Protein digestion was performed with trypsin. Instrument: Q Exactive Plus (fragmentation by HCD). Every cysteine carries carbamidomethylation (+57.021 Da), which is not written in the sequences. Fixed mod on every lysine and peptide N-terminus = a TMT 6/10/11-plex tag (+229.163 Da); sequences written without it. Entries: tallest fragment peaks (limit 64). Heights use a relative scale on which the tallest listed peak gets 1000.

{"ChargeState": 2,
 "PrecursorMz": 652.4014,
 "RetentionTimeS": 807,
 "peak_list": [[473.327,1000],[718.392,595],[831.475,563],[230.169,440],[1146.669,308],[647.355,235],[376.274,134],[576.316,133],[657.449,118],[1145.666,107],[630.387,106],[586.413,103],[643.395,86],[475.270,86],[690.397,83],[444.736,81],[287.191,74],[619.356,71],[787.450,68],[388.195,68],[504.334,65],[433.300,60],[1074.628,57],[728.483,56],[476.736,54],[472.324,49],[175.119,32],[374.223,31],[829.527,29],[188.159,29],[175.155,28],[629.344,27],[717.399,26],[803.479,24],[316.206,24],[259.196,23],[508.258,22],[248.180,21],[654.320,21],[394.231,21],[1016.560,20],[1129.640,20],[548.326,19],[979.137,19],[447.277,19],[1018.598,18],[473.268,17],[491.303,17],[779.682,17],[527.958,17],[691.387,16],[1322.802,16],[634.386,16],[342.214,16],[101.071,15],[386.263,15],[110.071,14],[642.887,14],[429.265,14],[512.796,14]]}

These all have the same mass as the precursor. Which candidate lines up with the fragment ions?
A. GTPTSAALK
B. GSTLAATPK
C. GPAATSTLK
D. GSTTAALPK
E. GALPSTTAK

D.

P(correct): 0.99
Peak assignments:
  376.27 y1+
  473.33 y2+
  586.41 y3+
  657.45 y4+
  728.48 y5+
  829.53 y6+
  287.19 b1+
  374.22 b2+
  475.27 b3+
  576.32 b4+
  647.36 b5+
  718.39 b6+
  831.48 b7+
  629.34 b5-H2O+
  259.20 a1+
  447.28 a3+
  548.33 a4+
  619.36 a5+
  690.40 a6+
  803.48 a7+
  643.40 parent-H2O++
  230.17 intact tag